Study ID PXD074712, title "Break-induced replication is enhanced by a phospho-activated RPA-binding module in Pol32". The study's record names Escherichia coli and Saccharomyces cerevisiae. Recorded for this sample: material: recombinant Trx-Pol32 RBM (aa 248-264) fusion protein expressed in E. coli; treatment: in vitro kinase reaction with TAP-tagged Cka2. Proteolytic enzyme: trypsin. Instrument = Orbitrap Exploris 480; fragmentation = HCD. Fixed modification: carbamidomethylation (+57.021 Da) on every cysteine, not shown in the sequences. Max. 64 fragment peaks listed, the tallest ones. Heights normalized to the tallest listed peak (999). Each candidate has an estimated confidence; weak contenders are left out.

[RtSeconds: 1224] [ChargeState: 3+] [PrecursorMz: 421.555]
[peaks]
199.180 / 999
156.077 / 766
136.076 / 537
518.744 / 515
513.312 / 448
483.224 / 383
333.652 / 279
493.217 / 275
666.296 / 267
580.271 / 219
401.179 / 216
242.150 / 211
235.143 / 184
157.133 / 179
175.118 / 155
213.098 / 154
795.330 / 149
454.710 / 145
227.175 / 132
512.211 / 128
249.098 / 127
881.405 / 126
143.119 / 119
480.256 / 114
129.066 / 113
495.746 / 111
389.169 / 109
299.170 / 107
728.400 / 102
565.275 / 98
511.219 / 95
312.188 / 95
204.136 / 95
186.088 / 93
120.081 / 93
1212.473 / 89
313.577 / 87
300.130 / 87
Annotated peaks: [(129.066, "int AG"), (156.077, "y1"), (199.180, "a2"), (213.098, "y2"), (227.175, "b2"), (242.150, "int IAG"), (300.130, "y3"), (333.652, "y6++"), (389.169, "y7-H2O++"), (401.179, "y4"), (454.710, "y8++"), (483.224, "y9++"), (511.219, "y5-H2O"), (512.211, "y5-NH3"), (518.744, "y10++"), (666.296, "y6"), (795.330, "y7")]
Peptide matches:
  IIAGLEHQTSGH (99%)
Elemental formula: C54H87N17O18 | Theoretical neutral mass: 1261.6415 Da | Matched intensity: 58% | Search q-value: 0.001 | Measured neutral mass: 1261.643 Da | Specificity: one end was not made by the enzyme | Order not fixed by the main ion series: H7-Q8